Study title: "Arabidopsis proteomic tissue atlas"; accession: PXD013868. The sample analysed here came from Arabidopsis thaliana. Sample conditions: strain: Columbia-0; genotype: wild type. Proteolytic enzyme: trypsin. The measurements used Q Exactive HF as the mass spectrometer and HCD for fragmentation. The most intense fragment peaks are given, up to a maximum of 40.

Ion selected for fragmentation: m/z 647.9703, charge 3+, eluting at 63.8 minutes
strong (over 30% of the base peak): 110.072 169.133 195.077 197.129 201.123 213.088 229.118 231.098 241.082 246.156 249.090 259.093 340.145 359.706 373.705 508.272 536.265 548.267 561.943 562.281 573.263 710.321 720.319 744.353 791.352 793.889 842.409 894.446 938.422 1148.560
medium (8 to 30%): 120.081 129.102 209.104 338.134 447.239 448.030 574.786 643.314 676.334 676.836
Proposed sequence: EEPVMAHPLFAGDSANEK
Conf.: 99%
PTMs: none | Formula: C84H128N22O29S | Precursor mass error: -2.4 ppm | Explained intensity: 65% | Bonds covered: 9 of 17
Assigned peaks:
y11: 1148.560
PV-CO internal: 169.133
a2: 231.098
PVMAH internal: 536.265
y16^2: 842.409
y9: 938.422
y16^3 iso1: 562.281
y14^2: 744.353
y16^3: 561.943
immonium H: 110.072
y7: 720.319
b2-H2O: 241.082
b2: 259.093
MAH internal: 340.145
y8: 791.352
PV internal: 197.129
y5: 548.267
y15^2: 793.889
b3-H2O: 338.134
immonium F: 120.081
y1-H2O: 129.102
y11^2: 574.786
AH internal: 209.104
y12^2: 643.314